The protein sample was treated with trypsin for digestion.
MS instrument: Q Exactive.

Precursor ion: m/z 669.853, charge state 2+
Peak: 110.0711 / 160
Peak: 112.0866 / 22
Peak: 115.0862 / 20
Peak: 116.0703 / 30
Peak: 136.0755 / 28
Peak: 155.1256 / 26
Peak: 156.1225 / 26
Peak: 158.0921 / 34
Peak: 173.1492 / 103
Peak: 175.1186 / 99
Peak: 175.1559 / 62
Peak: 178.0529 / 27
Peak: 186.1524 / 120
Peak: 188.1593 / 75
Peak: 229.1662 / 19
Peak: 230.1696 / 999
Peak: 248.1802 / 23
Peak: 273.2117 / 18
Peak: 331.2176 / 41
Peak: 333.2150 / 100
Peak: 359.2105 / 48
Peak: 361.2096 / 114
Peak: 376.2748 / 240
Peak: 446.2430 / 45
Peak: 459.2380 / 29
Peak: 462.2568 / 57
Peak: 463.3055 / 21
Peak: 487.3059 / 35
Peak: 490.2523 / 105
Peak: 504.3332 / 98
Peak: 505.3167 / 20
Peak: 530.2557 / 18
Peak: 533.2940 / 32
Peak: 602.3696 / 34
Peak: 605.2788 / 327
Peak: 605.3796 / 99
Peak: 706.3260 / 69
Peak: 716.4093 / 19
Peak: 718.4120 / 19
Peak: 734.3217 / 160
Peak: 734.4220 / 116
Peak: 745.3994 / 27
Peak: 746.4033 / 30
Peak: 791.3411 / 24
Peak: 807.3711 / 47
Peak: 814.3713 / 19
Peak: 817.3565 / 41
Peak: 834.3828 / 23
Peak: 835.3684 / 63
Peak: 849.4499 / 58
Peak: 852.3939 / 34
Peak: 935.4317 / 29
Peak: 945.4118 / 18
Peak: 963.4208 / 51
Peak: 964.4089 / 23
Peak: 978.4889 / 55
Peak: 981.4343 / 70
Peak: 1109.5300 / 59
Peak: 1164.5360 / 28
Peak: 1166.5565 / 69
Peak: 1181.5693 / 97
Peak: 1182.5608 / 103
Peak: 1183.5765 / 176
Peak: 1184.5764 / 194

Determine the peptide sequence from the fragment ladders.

Neutral precursor mass: 1337.691 Da, from m/z 669.853 at charge 2+.

From a start of water plus a proton (19.018), the y ions read from the C-terminal end:
y1 376.2748: +357.2570 = K(+229.16)
y2 504.3332: +128.0584 = Q
y3 605.3796: +101.0464 = T
y4 734.4220: +129.0424 = E
y5 849.4499: +115.0279 = D
y6 978.4889: +129.0390 = E
From the final y ion to the whole peptide (MH+): 360.21 = M with the terminal +229.16

b ions, from the N-terminus, starting at a proton (1.007):
b1 361.2096: +360.2023 = M with the terminal +229.16
b2 490.2523: +129.0427 = E
b3 605.2788: +115.0265 = D
b4 734.3217: +129.0429 = E
b5 835.3684: +101.0467 = T
b6 963.4208: +128.0524 = Q
Subtracting water and the last b ion from MH+: 357.27 = K(+229.16)

The sequence assigned to this spectrum is (+229.16)-MEDETQK(+229.16), and its computed mass is 1337.690 Da.

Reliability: 99%
Assigned peaks:
ion	m/z
tag ion	230.1696
a1	333.2150
b1	361.2096
y1	376.2748
a2	462.2568
y2-NH3	487.3059
b2	490.2523
y2	504.3332
b3	605.2788
y3	605.3796
a4	706.3260
y4-H2O	716.4093
b4	734.3217
y4	734.4220
a5	807.3711
b5-H2O	817.3565
b5	835.3684
y5	849.4499
a6	935.4317
b6-H2O	945.4118
b6	963.4208
y6	978.4889